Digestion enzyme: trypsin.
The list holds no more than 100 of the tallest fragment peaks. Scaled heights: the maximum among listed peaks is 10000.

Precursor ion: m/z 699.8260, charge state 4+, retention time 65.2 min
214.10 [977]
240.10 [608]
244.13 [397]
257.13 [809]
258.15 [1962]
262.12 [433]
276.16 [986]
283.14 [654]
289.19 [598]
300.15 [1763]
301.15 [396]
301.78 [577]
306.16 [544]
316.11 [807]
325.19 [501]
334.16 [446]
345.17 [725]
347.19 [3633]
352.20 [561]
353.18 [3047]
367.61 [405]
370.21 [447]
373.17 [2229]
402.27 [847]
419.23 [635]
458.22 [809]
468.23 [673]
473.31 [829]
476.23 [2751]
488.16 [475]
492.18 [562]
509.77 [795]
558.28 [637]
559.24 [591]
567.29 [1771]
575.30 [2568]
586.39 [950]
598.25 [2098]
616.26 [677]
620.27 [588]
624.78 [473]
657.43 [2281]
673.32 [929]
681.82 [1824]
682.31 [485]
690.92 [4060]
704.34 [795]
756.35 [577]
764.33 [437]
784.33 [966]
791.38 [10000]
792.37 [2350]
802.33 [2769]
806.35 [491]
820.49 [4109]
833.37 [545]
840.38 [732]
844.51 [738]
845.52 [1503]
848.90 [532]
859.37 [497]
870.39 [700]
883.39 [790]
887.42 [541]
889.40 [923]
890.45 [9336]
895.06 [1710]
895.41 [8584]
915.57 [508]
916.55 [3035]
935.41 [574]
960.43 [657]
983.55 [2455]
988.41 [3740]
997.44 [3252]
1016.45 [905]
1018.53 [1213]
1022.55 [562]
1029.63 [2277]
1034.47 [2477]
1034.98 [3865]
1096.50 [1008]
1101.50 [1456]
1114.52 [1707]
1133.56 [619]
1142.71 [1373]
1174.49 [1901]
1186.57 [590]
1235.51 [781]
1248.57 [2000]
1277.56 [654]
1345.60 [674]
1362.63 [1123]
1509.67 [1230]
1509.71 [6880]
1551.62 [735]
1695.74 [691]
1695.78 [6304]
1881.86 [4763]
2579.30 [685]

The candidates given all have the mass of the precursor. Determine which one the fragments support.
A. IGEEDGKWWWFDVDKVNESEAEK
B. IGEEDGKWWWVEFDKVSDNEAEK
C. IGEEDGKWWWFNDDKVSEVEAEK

The answer is IGEEDGKWWWFNDDKVSEVEAEK, option C. The b and y ions that match come to 15 for A, 12 for B and 22 for C.

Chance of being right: 99%
Ions assigned: 276.16 = y2; 347.19 = y3; 476.23 = y4; 575.30 = y5; 704.34 = y6; 791.38 = y7; 890.45 = y8; 1018.53 = y9; 509.77 = y9²⁺; 1133.56 = y10; 567.29 = y10²⁺; 1248.57 = y11; 1362.63 = y12; 681.82 = y12²⁺; 1509.71 = y13; 1695.78 = y14; 1881.86 = y15; 1034.47 = y16²⁺; 895.06 = y22³⁺; 300.15 = b3; 458.22 = b8²⁺; 1101.50 = b9; 258.15 = y2-H2O; 558.28 = y5-NH3; 1345.60 = y12-NH3; 673.32 = y12-NH3²⁺; 244.13 = internal-DK; 262.12 = internal-FN; 316.11 = internal-GEE; 334.16 = internal-WF; 345.17 = internal-WW-CO; 373.17 = internal-WW
Likely also present: NAIGAHGGSYSVYYALALAAK/3 at m/z 699.70, with 402.27 = y4; 473.31 = y5; 586.39 = y6; 657.43 = y7; 820.49 = y8; 983.55 = y9; 1114.52 = b12